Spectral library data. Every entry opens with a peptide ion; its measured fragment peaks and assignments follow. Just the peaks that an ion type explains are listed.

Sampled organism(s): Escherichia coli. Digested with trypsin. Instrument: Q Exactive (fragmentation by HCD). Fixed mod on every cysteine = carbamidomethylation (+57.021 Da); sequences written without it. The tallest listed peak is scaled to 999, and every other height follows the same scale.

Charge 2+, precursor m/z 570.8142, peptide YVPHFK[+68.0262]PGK
110.072	345	Imm-H
120.081	403	Imm-F
129.102	999	y1-H2O
130.087	181	y1-NH3
136.076	733	Imm-Y
147.113	286	y1
204.134	85	y2
235.144	599	a2
263.138	80	b2
301.187	476	y3
382.188	61	internal PHF
391.222	339	y6²⁺
439.748	582	y7²⁺
481.256	60	internal HFK[+68.0262]
497.308	113	y4
578.309	291	internal PHFK[+68.0262]
644.380	259	y5
781.438	113	y6
878.493	230	y7
Reliability: 0.99

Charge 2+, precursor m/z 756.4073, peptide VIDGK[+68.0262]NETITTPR
175.119	171	y1
185.165	999	a2
213.160	239	b2
215.139	61	internal TI
244.094	30	internal NE
254.149	105	internal GK[+68.0262]
255.146	78	y2-NH3
272.172	515	y2
286.139	27	internal IDG
311.170	53	internal K[+68.0262]N
328.187	111	b3
369.177	339	internal DGK[+68.0262]
373.220	249	y3
474.267	428	y4
482.260	63	internal IDGK[+68.0262]
587.352	197	y5
688.400	393	y6
817.446	278	y7
913.468	56	y8-H2O
914.462	76	y8-NH3
931.484	736	y8
1127.602	96	y9
1184.632	354	y10
1282.624	81	y11-NH3
1299.655	731	y11
Reliability: 0.99

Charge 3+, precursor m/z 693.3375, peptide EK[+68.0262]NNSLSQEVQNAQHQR
101.071	311	Imm-Q
102.056	223	a1
110.072	227	Imm-H
175.119	550	y1
303.178	357	y2
308.161	999	b2-H2O
326.173	350	b2
422.205	220	b3-H2O
440.238	540	y3
568.296	346	y4
639.338	347	y5
662.819	565	y11²⁺
719.356	219	y12²⁺
753.376	713	y6
762.881	232	y13²⁺
868.413	231	y15-NH3²⁺
876.922	204	y15²⁺
881.434	785	y7
888.424	403	b15²⁺
980.499	432	y8
1109.546	297	y9
Reliability: 0.99